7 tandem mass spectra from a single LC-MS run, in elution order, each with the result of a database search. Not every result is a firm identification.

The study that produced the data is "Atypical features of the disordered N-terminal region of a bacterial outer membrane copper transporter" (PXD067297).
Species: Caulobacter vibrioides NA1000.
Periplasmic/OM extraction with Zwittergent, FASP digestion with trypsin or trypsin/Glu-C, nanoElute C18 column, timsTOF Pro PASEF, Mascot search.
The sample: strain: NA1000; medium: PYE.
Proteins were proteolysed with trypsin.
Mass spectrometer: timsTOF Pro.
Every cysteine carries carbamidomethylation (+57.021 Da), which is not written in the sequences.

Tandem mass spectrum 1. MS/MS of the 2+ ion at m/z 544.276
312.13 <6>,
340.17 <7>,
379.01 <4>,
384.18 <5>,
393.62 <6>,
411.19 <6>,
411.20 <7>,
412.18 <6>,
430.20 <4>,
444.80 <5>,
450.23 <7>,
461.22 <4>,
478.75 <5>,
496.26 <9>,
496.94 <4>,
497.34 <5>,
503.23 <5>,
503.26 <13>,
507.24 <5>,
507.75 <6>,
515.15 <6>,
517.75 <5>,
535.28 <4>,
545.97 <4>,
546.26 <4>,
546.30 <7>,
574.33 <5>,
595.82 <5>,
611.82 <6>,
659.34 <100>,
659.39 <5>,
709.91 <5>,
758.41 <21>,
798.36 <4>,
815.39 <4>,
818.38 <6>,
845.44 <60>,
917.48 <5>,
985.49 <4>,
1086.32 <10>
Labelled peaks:
mz,ion
312.13,b4-H2O
411.20,b5-H2O
412.18,b5-NH3
450.23,y9-NH3++
478.75,y10-NH3++
503.26,y4
535.28,p-H2O++
659.34,y6
758.41,y7
845.44,y8
Sequence: NGASVGVQAER
Assignment confidence: highly likely, 90%
Formula: C43H74N16O17
Calculated monoisotopic mass: 1086.5418 Da
Neutral mass: 1086.537 Da
Stretches of unproven order: N1-A3, G6-V7, Q8-R11

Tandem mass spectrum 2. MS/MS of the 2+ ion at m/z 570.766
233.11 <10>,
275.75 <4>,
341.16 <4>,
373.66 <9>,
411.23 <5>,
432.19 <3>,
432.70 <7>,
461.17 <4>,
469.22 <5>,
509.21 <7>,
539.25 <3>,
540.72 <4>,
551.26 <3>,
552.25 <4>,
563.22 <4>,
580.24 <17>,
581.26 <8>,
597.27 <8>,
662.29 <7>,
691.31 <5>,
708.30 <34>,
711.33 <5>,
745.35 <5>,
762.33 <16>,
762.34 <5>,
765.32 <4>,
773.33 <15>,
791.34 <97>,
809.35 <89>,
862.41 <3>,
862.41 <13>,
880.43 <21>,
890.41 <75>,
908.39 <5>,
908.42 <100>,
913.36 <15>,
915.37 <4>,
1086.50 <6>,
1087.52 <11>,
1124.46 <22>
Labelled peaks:
mz,ion
233.11,y2
509.21,b6
552.25,a7
580.24,b7
708.30,b8
791.34,b9-H2O
809.35,b9
880.43,a10
890.41,b10-H2O
908.42,b10
Sequence: GAAHDGAQTVVD
Assignment confidence: highly likely, 85%
Other contenders: another sequence or form (less likely, 15%)
Formula: C46H73N15O19
Calculated monoisotopic mass: 1139.5207 Da
Neutral mass: 1139.517 Da
Stretches of unproven order: G1-G6, V11-D12

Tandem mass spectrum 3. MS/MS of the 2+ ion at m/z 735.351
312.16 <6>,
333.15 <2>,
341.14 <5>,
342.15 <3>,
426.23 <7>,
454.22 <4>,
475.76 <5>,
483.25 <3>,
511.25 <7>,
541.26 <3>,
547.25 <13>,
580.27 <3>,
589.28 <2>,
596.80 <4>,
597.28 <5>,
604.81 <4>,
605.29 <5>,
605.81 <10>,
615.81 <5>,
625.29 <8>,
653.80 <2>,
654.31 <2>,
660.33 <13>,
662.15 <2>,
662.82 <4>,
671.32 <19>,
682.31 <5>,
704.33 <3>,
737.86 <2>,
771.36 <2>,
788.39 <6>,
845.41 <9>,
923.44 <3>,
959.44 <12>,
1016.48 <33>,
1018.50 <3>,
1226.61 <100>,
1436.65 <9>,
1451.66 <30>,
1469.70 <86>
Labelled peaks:
mz,ion
341.14,b4
426.23,a5
454.22,b5
511.25,b6
547.25,y4
604.81,y11-H2O++
605.29,y11-NH3++
625.29,b7
660.33,y5
662.82,y12-NH3++
671.32,y12++
682.31,b8
771.36,y6-NH3
788.39,y6
845.41,y7
923.44,b10
959.44,y8
1016.48,y9
1226.61,y11
1469.70,p
Sequence: GADPIGNGQLNREE
Assignment confidence: almost certain, 99%
Formula: C59H96N20O24
Calculated monoisotopic mass: 1468.6906 Da
Neutral mass: 1468.687 Da
Stretches of unproven order: G1-A2, N11-E14

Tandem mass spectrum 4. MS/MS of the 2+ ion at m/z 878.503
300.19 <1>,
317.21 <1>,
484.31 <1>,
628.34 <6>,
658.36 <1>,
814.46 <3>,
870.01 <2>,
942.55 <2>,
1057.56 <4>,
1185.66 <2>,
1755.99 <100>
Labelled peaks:
mz,ion
628.34,y5
814.46,b8
870.01,p-NH3++
942.55,y8
1057.56,y9
1185.66,y10
1755.99,p
Sequence: IVSASIKDSVKPLNER
Assignment confidence: highly likely, 90%
Formula: C76H134N22O25
Calculated monoisotopic mass: 1754.9890 Da
Neutral mass: 1754.991 Da
Stretches of unproven order: I1-I6, S9-K11, P12-R16

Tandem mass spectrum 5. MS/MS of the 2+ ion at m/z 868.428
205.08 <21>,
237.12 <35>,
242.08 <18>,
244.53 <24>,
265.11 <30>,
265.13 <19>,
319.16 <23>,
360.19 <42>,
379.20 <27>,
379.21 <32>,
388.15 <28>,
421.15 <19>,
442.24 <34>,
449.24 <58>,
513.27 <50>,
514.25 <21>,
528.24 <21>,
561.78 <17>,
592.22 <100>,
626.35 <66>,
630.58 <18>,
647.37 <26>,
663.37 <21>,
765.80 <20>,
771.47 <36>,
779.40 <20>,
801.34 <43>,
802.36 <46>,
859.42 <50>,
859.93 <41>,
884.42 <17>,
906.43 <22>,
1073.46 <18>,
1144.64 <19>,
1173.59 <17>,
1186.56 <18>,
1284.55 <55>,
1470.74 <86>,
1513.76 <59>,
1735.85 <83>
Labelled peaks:
mz,ion
205.08,y2
237.12,a2
360.19,b3-H2O
388.15,NGSE internal
421.15,y4
449.24,b4
528.24,y10-H2O++
592.22,y6
663.37,b6
802.36,y8
859.42,p-H2O++
1144.64,b10
1186.56,y11
1513.76,b14-H2O
1735.85,p
Sequence: TYLATLDRPLNGSEGE
Assignment confidence: about even, 50%
Other contenders: another sequence or form (about even, 50%)
Neutral mass: 1734.841 Da

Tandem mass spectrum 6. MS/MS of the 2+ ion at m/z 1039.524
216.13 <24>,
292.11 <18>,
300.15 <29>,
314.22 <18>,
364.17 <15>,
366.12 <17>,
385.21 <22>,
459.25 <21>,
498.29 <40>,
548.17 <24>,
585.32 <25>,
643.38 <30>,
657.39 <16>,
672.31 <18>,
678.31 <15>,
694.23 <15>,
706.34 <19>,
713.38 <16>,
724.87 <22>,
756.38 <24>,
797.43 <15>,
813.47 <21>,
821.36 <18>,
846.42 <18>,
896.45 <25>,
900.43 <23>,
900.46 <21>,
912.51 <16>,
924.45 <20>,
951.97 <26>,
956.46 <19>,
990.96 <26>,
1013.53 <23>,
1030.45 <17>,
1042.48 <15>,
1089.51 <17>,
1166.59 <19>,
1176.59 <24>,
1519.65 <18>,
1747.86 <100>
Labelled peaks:
mz,ion
459.25,y5
498.29,b5
585.32,b6
643.38,y7
756.38,b9
896.45,b11-H2O
1013.53,b12
1176.59,b13
1747.86,b20
Sequence: AIDVVSGGGSAVYGSDAIAGVVN
Assignment confidence: highly likely, 90%
Formula: C89H144N24O33
Calculated monoisotopic mass: 2077.0328 Da
Neutral mass: 2077.033 Da
Stretches of unproven order: A1-V5, S10-V12, G14-D16, A17-I18, A19-G20, V21-N23

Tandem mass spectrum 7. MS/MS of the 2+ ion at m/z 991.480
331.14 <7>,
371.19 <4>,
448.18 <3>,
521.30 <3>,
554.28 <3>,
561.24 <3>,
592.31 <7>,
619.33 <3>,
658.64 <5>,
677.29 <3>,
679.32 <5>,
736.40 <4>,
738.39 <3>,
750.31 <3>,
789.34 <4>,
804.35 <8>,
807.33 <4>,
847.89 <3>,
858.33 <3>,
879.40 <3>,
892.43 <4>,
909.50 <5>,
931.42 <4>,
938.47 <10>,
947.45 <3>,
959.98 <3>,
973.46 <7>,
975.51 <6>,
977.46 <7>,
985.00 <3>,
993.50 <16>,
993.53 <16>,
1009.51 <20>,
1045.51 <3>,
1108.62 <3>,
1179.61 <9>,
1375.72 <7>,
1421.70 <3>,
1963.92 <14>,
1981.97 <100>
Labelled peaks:
mz,ion
331.14,b3
561.24,b5
736.40,y6
938.47,y8
973.46,b10
1009.51,y9
1179.61,y11
1421.70,y14
1981.97,p
Sequence: IGCMVNGAGLAMATM[Oxidation]DIIK
Assignment confidence: more likely than not, 80%
Other contenders: IGCMVNGAGLAM[Oxidation]ATMDIIK (less likely, 5%)
The site of the modification is ambiguous.
Neutral mass: 1980.945 Da